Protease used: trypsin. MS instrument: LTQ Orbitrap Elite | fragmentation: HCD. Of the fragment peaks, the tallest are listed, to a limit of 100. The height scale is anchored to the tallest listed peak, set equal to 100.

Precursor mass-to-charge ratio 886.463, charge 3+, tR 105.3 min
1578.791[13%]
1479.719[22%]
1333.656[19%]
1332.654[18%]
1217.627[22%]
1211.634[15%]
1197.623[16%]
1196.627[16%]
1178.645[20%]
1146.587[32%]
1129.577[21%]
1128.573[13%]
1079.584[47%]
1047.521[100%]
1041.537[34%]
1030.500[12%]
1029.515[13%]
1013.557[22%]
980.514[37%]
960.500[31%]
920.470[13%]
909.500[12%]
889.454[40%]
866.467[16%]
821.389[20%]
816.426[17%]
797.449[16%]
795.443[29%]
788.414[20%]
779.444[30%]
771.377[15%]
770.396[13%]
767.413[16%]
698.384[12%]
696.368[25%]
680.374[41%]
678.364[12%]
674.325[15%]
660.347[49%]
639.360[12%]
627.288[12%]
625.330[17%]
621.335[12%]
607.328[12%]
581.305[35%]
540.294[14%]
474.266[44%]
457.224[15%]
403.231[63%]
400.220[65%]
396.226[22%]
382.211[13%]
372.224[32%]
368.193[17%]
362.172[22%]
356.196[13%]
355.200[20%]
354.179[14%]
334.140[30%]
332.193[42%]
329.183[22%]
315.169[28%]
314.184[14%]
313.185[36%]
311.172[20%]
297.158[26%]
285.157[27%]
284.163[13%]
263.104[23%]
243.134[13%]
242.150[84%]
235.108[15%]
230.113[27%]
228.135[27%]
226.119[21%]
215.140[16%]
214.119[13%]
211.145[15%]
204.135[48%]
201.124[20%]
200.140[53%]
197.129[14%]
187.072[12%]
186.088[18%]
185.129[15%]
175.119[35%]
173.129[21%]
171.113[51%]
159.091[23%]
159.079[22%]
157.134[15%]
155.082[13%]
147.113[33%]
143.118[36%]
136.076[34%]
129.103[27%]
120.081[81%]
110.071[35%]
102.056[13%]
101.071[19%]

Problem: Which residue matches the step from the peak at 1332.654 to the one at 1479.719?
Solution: It works out to 147.065, which fits phenylalanine (F) (residue mass 147.068).

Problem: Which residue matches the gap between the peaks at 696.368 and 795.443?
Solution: It works out to 99.075, which fits valine (V) (residue mass 99.068).

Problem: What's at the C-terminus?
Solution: K = lysine.

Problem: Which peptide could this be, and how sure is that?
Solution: GLAASPGAAVGQVVFDAESAKAWAAQGK
Certainty: 99%

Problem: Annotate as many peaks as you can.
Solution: 147.11 y1; 204.14 y2; 332.19 y3; 403.23 y4; 474.27 y5; 660.35 y6; 1146.59 y11; 1217.63 y12; 1332.65 y13; 1479.72 y14; 1578.79 y15; 1129.58 y23++; 171.11 b2; 242.15 b3; 313.19 b4; 400.22 b5; 625.33 b8; 696.37 b9; 795.44 b10; 980.51 b12; 1079.58 b13; 1178.65 b14; 129.10 y1-H2O; 314.18 y3-H2O; 315.17 y3-NH3; 1128.57 y11-H2O; 382.21 b5-H2O; 678.36 b9-H2O; 143.12 a2; 372.22 a5; 155.08 internal PG; 157.13 internal LA-CO; 185.13 internal LA; 186.09 internal GQ; 187.07 internal DA; 200.14 internal AK; 226.12 internal PGA; 228.14 internal QV; 230.11 internal AAS; 235.11 internal FD-CO; 263.10 internal FD; 285.16 internal VGQ; 297.16 internal PGAA; 334.14 internal FDA; 356.20 internal AVGQ; 362.17 internal VFD; 396.23 internal PGAAV; 101.07 Q immonium; 102.06 E immonium; 120.08 F immonium; 159.09 W immonium; 1333.66 y13 isotope

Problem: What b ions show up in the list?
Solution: b2, b3, b4, b5, b8, b9, b10, b12, b13 and b14.

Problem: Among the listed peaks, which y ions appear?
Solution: y1, y2, y3, y4, y5, y6, y11, y12, y13, y14, y15 and y23.